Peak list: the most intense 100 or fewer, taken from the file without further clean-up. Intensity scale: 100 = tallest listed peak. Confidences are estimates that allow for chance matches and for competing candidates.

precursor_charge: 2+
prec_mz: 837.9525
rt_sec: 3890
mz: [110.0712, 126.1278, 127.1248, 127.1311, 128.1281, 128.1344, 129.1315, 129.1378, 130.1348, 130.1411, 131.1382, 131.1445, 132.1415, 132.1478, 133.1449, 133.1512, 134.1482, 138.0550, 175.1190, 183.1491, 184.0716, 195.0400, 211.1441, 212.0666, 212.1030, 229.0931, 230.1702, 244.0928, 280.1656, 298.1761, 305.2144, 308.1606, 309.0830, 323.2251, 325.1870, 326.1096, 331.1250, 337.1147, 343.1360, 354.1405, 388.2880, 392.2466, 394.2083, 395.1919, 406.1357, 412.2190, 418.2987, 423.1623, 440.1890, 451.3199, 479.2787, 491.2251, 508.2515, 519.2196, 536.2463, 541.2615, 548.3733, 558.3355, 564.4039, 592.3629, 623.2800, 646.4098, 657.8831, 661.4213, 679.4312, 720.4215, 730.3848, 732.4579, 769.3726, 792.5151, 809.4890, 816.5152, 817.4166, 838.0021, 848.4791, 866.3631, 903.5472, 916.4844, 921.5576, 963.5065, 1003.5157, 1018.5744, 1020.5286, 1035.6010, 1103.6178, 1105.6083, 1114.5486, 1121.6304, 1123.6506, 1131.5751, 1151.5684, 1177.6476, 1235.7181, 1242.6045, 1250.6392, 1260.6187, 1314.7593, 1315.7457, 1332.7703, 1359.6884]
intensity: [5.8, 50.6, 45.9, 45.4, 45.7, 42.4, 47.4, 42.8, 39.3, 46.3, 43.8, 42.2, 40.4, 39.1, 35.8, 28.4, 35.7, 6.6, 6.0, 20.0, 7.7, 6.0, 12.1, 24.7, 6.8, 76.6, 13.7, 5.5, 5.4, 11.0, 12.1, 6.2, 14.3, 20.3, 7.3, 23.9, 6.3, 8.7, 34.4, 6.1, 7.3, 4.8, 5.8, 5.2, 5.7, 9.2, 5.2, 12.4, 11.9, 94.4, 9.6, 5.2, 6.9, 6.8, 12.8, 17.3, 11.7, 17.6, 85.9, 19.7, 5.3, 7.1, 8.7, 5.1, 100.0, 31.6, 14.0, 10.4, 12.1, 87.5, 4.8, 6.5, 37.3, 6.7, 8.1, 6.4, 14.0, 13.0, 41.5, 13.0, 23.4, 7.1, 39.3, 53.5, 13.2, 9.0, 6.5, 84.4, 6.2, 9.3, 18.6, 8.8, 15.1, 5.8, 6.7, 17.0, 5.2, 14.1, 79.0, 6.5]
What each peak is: y1 = 451.3199; y2 = 564.4039; y3 = 679.4312; y4 = 792.5151; y5 = 921.5576; y6 = 1035.6010; y8 = 1235.7181; y9 = 1332.7703; b2 = 229.0931; b3 = 343.1360; b4 = 440.1890; y3-H2O = 661.4213; y5-H2O = 903.5472; y6-NH3 = 1018.5744; y7-NH3 = 1105.6083; y9-H2O = 1314.7593; y9-NH3 = 1315.7457; y9-H2O²⁺ = 657.8831; b2-NH3 = 212.0666; b3-NH3 = 326.1096; b4-NH3 = 423.1623; b5-NH3 = 536.2463; b6-NH3 = 623.2800; b8-NH3 = 866.3631; int PL-CO = 183.1491; int PL = 211.1441; int NP = 212.1030; int NE = 244.0928; int PLS-H2O = 280.1656; int PLS = 298.1761; int NPL = 325.1870; int SNE = 331.1250; int NPLS = 412.2190; int PLSNE = 541.2615; cleaved tag = 305.2144; tag reporter = 126.1278; tag reporter = 127.1248; tag reporter = 127.1311; tag reporter = 128.1281; tag reporter = 128.1344; tag reporter = 129.1315; tag reporter = 129.1378; tag reporter = 130.1348; tag reporter = 130.1411; tag reporter = 131.1382; tag reporter = 131.1445; tag reporter = 132.1415; tag reporter = 132.1478; tag reporter = 133.1449; tag reporter = 133.1512; tag reporter = 134.1482
Matches:
- NNNPLSNELDLK(+304.21) [0.99]
PTMs: a TMTpro tag on K12
Bond coverage: 9 of 11
Neutral mass: 1673.890 Da

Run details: Sample organism: Rattus norvegicus. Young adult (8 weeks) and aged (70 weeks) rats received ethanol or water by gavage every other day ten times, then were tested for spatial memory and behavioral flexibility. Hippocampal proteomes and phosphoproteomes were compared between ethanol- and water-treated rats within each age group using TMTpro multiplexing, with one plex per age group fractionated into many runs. Conditions of this sample: material: hippocampus; time: young adult (8 weeks old at start); tmt mix: ethanol gavage and water gavage rats; fraction: 14. The protease here was trypsin. Note that the instrument was Q Exactive HF.